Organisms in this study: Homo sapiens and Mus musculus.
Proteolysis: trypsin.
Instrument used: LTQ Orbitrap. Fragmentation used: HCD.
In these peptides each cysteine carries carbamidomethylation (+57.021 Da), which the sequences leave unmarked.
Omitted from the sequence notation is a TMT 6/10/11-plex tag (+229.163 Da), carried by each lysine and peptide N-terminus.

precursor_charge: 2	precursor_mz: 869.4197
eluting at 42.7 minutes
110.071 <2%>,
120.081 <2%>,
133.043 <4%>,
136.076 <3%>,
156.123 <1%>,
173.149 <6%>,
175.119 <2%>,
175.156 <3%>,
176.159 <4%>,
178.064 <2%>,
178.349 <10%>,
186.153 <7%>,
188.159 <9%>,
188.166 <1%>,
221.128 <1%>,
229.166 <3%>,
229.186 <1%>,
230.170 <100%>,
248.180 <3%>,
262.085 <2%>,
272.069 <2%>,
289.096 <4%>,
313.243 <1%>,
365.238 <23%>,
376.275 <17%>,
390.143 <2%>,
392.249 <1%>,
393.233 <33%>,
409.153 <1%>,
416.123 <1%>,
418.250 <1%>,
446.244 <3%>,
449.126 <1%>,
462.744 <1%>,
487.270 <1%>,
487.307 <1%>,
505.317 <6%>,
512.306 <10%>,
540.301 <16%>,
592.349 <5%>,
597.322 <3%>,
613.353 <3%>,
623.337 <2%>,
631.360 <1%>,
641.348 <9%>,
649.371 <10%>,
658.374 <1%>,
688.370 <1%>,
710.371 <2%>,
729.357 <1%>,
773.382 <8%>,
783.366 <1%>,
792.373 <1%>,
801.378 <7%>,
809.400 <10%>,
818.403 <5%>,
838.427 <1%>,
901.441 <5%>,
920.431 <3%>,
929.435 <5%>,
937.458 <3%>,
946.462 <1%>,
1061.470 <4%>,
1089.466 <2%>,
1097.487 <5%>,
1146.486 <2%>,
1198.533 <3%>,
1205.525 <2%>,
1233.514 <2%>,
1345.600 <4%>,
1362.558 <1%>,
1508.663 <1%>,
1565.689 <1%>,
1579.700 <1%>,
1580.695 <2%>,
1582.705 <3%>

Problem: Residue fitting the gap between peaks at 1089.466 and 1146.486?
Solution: The two peaks differ by 57.020; this matches glycine (G), residue mass 57.021.

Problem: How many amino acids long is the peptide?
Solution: The peptide is 10 residues long.

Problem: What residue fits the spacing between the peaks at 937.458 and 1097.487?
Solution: Measured gap 160.029 versus residue mass 160.031: a match to cysteine (C) with carbamidomethylation.

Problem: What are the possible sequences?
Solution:
  YFTCQCGSEK - 99%

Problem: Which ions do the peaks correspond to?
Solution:
| m/z | ion |
|---|---|
| 120.08 | Imm-F |
| 133.04 | Imm-C(cam) |
| 136.08 | Imm-Y |
| 230.17 | tag ion |
| 262.09 | internal TC |
| 289.10 | internal CQ |
| 365.24 | a1 |
| 376.28 | y1 |
| 390.14 | internal TCQ |
| 393.23 | b1 |
| 409.15 | internal FTC |
| 449.13 | internal CQC |
| 487.31 | y2-H2O |
| 505.32 | y2 |
| 512.31 | a2 |
| 540.30 | b2 |
| 592.35 | y3 |
| 613.35 | a3 |
| 623.34 | b3-H2O |
| 631.36 | y4-H2O |
| 641.35 | b3 |
| 649.37 | y4 |
| 773.38 | a4 |
| 783.37 | b4-H2O |
| 792.37 | y5-NH3 |
| 801.38 | b4 |
| 809.40 | y5 |
| 901.44 | a5 |
| 920.43 | y6-NH3 |
| 929.44 | b5 |
| 937.46 | y6 |
| 1061.47 | a6 |
| 1089.47 | b6 |
| 1097.49 | y7 |
| 1146.49 | b7 |
| 1198.53 | y8 |
| 1205.53 | a8 |
| 1233.51 | b8 |
| 1345.60 | y9 |
| 1362.56 | b9 |

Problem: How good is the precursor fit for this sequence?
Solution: The calculated m/z comes out at 869.4207, for an error of -1.1 ppm.

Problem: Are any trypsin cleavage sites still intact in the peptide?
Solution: No, none.